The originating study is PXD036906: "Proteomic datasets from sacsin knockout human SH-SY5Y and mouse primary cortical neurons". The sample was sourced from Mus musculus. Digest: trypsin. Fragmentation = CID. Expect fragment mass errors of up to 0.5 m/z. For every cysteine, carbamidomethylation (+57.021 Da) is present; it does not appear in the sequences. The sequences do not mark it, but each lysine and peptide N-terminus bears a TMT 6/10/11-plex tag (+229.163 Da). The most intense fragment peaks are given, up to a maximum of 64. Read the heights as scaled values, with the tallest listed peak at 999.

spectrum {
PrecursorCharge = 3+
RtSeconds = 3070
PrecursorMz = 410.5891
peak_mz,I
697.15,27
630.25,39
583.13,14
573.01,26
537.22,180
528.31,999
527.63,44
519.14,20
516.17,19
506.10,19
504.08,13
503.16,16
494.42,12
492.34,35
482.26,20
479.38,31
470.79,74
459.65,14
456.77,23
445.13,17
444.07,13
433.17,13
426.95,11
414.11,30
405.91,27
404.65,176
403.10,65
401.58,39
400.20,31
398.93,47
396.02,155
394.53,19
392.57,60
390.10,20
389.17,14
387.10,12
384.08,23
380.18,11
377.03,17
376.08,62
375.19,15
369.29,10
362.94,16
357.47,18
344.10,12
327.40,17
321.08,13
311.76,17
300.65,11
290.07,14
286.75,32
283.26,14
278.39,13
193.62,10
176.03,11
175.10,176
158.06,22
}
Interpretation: RLTGGLLDR - high, 99%
Calculated mass: 1228.7455 Da
Precursor mass error: +0.0 ppm
Explained intensity: 53%
From protein: Ankyrin-3 (Ank3, G5E8K5)
Position in protein: 1801-1809
Residues whose order the peaks leave open: R1-T3, G4-L6
Interpreted peaks:
- 175.10: y(1)
- 403.10: y(3)
- 630.25: y(6)
- 470.79: b(7)++
- 528.31: b(8)++
- 158.06: y(1)-NH3
- 404.65: p-H2O+++